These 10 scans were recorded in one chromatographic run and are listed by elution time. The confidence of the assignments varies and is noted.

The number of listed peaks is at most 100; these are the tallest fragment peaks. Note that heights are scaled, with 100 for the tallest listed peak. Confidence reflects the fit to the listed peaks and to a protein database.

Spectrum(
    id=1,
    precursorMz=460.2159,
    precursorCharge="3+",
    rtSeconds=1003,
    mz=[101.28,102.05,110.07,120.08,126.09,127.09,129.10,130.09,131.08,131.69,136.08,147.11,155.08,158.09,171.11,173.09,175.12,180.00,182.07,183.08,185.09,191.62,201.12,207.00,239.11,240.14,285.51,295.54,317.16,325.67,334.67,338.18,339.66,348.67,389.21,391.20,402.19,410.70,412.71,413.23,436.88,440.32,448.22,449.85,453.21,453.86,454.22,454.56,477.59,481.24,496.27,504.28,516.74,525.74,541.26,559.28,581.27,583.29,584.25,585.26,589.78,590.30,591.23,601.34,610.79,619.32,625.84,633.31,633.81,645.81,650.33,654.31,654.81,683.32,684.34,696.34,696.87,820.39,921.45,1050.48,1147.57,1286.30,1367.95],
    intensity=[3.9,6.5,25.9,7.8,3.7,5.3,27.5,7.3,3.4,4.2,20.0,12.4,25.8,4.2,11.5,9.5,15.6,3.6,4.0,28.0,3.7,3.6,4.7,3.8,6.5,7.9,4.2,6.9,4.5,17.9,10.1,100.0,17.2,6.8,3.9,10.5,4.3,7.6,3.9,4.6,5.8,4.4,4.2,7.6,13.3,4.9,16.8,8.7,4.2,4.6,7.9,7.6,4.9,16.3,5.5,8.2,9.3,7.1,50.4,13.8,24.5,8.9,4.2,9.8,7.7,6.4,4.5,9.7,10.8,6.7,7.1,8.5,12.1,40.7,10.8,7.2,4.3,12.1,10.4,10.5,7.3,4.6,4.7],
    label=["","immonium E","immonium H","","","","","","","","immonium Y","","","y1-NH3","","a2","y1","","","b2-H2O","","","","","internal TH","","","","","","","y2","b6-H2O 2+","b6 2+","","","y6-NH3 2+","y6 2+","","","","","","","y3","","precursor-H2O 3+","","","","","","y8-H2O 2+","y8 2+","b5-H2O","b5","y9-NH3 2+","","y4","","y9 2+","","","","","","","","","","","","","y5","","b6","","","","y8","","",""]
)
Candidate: [Acetyl]-ASKETHVMDYR
Posterior probability: 0.99
Organism: Homo sapiens; Measured neutral mass: 1377.626 Da

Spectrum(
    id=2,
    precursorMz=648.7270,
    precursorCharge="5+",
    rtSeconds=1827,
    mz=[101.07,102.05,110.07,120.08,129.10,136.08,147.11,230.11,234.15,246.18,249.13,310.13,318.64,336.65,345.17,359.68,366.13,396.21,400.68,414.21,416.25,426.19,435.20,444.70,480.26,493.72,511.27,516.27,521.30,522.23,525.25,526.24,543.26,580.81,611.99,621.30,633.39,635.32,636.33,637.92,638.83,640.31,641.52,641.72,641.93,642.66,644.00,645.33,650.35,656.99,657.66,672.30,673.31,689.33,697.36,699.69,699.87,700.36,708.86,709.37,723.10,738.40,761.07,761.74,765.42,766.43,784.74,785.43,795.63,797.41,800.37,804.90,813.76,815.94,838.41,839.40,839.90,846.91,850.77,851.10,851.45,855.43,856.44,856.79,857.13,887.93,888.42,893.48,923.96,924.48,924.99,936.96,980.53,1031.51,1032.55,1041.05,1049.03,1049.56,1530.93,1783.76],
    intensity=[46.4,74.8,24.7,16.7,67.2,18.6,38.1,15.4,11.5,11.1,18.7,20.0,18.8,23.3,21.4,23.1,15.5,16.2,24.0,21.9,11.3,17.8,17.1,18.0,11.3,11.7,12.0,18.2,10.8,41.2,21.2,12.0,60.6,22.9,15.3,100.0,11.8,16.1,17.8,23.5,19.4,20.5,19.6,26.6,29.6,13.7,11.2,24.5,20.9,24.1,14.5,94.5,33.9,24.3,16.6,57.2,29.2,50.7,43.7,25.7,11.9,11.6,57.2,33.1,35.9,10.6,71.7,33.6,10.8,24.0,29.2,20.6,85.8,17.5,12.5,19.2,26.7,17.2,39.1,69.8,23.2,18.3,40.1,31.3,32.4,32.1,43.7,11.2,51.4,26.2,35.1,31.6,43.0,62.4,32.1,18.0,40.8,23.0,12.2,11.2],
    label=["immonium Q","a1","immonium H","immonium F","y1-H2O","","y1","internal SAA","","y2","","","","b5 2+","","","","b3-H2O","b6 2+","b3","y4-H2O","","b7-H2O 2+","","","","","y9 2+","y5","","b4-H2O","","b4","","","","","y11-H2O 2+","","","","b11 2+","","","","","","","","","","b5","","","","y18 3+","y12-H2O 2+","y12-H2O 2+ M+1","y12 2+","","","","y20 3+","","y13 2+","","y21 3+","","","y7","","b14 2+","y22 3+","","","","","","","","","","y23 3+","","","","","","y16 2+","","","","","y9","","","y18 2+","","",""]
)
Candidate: ERQEEQSAAIHISETLEQKPHFESSTVK as its M+1 isotope
Posterior probability: 0.90
Organism: Homo sapiens; Measured neutral mass: 3238.599 Da (M+1 peak)

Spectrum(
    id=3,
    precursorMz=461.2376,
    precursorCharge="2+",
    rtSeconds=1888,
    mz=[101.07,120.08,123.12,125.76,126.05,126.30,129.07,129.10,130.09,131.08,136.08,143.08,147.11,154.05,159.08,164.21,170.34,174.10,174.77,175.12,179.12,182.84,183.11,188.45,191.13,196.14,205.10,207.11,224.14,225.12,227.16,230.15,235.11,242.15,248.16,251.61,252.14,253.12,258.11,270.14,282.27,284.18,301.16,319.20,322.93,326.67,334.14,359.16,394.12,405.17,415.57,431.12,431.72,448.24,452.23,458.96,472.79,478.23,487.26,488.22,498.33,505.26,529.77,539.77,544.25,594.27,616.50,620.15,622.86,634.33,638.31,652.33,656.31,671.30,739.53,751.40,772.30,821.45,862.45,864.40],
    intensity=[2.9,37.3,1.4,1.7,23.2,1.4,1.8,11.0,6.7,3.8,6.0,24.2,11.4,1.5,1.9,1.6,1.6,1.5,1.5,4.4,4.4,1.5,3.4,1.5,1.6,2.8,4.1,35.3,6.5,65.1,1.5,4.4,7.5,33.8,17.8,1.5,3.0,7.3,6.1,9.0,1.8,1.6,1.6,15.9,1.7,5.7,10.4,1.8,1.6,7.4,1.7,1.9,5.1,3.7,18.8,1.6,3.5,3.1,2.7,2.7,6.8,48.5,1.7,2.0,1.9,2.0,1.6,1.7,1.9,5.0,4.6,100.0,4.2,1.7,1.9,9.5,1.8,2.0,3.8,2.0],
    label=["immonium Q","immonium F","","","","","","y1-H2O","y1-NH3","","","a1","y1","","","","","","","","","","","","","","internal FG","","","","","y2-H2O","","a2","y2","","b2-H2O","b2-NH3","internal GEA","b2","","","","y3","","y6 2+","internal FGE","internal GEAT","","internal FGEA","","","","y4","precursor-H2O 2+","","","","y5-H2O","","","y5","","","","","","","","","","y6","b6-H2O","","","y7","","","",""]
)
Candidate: [Acetyl]-QVFGEATK
Posterior probability: 0.99
Organism: Homo sapiens; Measured neutral mass: 920.461 Da

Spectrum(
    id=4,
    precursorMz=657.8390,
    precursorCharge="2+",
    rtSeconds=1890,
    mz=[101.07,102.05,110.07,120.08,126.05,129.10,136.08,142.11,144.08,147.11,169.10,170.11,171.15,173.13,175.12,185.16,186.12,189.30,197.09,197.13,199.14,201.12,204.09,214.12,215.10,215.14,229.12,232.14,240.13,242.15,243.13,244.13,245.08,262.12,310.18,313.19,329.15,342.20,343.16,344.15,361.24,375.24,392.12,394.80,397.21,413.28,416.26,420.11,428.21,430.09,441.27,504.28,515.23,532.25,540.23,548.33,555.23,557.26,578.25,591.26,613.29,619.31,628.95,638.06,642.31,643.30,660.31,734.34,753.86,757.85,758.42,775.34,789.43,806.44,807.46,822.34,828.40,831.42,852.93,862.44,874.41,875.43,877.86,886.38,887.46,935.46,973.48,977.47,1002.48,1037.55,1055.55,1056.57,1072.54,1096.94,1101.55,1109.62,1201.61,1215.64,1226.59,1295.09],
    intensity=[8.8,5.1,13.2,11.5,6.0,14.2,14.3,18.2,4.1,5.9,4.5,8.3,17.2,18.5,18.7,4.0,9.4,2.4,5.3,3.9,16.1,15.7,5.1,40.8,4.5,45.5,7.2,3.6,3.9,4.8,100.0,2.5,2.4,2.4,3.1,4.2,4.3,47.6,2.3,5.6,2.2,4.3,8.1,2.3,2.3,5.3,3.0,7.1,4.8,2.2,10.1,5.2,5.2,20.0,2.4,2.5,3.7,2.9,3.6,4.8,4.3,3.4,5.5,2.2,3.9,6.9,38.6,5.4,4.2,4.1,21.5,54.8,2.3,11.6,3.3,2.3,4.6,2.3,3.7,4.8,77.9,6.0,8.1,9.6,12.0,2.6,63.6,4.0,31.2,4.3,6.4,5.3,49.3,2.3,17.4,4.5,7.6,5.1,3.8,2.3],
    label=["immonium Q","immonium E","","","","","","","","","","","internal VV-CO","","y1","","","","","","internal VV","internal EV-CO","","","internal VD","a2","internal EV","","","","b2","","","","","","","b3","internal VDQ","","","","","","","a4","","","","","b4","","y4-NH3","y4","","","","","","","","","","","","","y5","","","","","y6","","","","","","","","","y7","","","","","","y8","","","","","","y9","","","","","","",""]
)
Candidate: LEVVVDQPMER
Posterior probability: 0.99
Organism: Homo sapiens; Measured neutral mass: 1313.663 Da

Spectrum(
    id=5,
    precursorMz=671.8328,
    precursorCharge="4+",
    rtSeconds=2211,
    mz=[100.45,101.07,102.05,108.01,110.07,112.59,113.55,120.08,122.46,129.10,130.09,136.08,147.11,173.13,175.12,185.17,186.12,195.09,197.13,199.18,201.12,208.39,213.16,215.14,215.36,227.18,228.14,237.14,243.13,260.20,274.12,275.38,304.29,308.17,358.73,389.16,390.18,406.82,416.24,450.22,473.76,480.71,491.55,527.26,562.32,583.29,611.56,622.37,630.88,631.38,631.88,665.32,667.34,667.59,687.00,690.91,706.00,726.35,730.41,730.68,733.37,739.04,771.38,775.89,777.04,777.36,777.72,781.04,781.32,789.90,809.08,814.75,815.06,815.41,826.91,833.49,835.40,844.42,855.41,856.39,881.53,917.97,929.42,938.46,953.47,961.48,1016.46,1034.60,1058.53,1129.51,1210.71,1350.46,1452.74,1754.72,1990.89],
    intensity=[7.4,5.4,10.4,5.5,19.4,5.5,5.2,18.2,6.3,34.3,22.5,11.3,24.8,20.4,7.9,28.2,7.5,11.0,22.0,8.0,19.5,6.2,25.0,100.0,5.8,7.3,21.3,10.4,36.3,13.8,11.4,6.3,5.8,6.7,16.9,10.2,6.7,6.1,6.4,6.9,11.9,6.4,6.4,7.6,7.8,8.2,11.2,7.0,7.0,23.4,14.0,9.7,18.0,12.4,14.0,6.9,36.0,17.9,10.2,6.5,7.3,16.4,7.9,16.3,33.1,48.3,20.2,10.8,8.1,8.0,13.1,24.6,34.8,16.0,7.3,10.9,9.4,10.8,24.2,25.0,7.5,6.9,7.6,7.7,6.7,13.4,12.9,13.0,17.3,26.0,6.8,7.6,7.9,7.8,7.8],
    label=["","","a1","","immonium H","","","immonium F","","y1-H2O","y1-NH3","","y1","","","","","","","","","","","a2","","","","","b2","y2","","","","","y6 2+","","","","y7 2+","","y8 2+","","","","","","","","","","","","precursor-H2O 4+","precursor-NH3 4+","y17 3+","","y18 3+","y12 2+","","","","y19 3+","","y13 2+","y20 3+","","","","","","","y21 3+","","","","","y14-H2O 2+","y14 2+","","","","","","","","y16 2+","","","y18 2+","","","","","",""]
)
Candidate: EIINVGHSFHVNFEDN[Deamidated]DNRSVLK
Posterior probability: 0.90
Organism: Homo sapiens; Measured neutral mass: 2683.302 Da

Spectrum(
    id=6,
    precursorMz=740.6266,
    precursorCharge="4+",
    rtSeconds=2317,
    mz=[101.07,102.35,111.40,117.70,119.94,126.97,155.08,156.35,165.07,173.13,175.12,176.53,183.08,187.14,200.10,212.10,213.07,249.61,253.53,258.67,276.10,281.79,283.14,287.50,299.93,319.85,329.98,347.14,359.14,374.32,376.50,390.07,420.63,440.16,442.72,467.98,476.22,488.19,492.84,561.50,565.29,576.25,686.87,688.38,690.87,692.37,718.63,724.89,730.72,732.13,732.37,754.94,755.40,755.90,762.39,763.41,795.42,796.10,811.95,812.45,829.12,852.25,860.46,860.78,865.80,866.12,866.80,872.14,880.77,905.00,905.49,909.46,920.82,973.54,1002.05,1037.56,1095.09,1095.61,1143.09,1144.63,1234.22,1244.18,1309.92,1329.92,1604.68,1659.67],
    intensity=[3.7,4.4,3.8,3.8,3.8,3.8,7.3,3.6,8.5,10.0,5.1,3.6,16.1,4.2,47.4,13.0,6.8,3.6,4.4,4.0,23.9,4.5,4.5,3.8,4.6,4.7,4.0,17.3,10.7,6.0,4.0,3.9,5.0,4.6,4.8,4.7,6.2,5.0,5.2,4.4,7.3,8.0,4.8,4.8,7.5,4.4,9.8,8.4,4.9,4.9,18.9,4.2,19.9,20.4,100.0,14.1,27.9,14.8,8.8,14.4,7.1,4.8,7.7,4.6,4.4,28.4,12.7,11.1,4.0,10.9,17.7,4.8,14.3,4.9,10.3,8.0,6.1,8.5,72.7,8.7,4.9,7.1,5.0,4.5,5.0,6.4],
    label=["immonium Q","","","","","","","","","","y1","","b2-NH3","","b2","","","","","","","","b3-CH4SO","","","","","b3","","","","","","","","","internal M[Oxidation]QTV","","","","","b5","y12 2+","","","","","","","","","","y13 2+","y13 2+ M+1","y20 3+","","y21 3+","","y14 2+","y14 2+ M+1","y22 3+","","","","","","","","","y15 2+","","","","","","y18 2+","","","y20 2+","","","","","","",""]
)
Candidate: AQM[Oxidation]QTVPNAGHWIHADRPQDFIAAIR
Posterior probability: 0.90
Organism: Homo sapiens; Measured neutral mass: 2958.477 Da

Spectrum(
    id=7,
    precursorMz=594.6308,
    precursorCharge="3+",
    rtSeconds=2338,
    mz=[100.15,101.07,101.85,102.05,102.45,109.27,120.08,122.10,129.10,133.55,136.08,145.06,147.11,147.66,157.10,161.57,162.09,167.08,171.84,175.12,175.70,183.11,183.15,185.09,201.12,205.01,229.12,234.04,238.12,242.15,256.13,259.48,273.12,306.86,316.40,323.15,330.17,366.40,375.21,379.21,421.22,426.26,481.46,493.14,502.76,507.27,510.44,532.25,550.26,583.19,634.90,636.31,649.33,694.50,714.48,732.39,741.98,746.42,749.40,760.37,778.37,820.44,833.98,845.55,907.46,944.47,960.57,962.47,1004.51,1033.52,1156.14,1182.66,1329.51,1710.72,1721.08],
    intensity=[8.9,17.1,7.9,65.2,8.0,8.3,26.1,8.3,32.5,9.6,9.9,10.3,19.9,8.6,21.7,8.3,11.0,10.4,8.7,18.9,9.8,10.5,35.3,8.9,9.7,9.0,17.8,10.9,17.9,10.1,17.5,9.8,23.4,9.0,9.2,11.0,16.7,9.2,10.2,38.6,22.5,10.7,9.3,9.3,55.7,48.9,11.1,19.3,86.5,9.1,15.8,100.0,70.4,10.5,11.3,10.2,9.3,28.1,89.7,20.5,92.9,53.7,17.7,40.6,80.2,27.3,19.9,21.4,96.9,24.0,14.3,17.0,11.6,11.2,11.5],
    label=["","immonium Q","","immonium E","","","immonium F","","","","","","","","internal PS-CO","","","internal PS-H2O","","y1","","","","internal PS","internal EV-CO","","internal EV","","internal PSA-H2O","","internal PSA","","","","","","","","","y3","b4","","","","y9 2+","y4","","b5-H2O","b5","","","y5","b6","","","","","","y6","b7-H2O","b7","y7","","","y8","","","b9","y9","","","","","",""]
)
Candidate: [Acetyl]-AHGLEVEPSALEQGFR
Posterior probability: 0.99
Organism: Homo sapiens; Measured neutral mass: 1780.871 Da

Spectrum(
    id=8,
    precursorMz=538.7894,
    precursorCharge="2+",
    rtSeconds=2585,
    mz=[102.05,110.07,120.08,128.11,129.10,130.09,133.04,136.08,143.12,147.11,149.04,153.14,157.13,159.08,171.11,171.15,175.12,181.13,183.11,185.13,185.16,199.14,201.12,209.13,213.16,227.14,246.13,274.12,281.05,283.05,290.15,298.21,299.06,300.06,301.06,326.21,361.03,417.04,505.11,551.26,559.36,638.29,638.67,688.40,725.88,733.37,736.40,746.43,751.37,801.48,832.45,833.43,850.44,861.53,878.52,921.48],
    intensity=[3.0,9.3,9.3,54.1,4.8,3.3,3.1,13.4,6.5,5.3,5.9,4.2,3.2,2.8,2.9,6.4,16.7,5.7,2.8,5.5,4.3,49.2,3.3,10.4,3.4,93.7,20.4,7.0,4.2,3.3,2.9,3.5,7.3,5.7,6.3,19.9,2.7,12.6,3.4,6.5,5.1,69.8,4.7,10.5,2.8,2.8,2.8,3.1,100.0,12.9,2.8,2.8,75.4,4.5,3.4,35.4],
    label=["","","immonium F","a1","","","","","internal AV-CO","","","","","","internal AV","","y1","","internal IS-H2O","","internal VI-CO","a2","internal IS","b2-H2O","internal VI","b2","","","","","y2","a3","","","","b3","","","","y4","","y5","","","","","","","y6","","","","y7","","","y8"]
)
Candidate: [Acetyl]-LAVISNFDR
Posterior probability: 0.99
Organism: Homo sapiens; Measured neutral mass: 1075.564 Da

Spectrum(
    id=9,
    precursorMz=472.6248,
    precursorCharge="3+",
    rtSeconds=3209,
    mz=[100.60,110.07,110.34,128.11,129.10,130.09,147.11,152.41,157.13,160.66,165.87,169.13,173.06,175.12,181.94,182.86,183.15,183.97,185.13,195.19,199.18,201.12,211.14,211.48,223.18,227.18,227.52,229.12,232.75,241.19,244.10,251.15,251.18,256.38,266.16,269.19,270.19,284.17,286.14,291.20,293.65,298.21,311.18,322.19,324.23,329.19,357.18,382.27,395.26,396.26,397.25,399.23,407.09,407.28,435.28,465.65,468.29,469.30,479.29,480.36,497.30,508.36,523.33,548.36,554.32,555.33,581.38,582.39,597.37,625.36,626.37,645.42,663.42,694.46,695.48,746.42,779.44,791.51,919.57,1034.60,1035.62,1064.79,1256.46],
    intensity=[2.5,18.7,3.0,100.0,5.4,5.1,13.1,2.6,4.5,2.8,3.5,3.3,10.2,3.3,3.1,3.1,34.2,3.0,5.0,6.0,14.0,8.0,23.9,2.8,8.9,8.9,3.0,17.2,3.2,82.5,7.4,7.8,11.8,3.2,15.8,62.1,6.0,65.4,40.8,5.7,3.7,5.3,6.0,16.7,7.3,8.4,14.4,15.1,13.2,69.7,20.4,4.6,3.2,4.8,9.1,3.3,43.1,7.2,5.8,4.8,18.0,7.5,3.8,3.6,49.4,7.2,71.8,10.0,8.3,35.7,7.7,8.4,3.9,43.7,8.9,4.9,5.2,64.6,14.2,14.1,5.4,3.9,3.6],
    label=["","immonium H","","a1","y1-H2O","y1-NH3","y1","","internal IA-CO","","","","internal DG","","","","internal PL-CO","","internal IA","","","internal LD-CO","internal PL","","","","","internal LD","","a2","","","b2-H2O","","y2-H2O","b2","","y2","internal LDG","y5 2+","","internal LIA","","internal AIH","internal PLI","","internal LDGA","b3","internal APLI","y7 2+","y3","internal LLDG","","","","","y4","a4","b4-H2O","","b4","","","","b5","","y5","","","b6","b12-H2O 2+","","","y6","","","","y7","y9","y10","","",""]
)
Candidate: [Acetyl]-LLLDGAPLIAIHK
Posterior probability: 0.99
Organism: Homo sapiens; Measured neutral mass: 1414.853 Da

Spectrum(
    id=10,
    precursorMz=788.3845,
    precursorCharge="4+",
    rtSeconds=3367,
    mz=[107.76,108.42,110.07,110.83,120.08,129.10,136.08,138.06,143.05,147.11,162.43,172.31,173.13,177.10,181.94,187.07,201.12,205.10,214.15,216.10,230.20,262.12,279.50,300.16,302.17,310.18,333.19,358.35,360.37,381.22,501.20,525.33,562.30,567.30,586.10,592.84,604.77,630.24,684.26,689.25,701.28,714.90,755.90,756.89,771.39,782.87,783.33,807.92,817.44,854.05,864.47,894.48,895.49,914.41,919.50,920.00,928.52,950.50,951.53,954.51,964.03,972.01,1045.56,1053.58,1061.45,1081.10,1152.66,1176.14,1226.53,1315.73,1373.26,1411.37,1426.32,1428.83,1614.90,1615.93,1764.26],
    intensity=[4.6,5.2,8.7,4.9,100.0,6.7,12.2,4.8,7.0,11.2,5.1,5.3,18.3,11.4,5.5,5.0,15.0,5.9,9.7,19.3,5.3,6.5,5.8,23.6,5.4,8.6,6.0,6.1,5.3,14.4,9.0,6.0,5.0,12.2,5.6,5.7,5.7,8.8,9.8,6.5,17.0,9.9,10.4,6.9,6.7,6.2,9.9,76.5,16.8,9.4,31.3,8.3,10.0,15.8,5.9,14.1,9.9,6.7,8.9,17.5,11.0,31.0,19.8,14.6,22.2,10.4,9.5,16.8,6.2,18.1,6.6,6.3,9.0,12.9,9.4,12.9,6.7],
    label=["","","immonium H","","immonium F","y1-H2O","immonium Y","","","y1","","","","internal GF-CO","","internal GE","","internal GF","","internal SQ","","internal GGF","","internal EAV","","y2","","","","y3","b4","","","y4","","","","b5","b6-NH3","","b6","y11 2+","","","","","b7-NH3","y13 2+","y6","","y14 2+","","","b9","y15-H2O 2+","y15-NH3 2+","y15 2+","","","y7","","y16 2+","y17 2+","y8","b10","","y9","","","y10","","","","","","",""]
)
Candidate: QEN[Deamidated]QEAVGGFFSQIGELYVVHHLWAYK
Posterior probability: 0.60
Other contenders: QENQ[Deamidated]EAVGGFFSQIGELYVVHHLWAYK, probability 0.30; Q[Deamidated]ENQEAVGGFFSQIGELYVVHHLWAYK, probability 0.10
The doubt is over which residue is modified.
Organism: Homo sapiens; Measured neutral mass: 3149.509 Da

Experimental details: Sample species: Homo sapiens. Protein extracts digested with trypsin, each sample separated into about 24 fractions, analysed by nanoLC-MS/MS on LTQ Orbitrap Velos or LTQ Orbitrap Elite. Protease used: trypsin. Tandem mass spectra were obtained by HCD.